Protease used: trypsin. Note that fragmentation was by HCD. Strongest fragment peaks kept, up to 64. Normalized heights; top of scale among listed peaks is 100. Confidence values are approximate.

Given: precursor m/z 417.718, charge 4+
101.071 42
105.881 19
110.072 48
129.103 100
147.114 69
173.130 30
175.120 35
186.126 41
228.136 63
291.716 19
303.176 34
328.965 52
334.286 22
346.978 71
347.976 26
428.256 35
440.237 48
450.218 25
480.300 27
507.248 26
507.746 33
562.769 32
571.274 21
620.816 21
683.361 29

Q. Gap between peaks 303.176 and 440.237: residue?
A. The peaks are 137.061 apart, matching histidine (H) with residue mass 137.059.

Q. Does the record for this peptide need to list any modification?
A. Negative.

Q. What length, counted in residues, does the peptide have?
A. 14 residues in total.

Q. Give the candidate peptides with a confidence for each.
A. INVTVQNSEDKHQR (very strong)

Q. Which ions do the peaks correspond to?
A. 101.071 Imm-Q, 110.072 Imm-H, 175.120 y1, 228.136 b2, 303.176 y2, 428.256 b4, 440.237 y3, 450.218 y7²⁺, 507.248 y8²⁺, 507.746 y8²⁺ 13C, 571.274 y9²⁺, 620.816 y10²⁺, 683.361 y5

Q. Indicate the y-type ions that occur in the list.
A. y1, y2, y3, y5, y7, y8, y9 and y10.

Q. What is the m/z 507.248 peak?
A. m/z 507.248 is labelled y8²⁺, which refers to the last 8 residues (NSEDKHQR), charge 2+.

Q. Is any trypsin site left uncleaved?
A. After K11; 1 in total.

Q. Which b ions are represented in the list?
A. b2 and b4.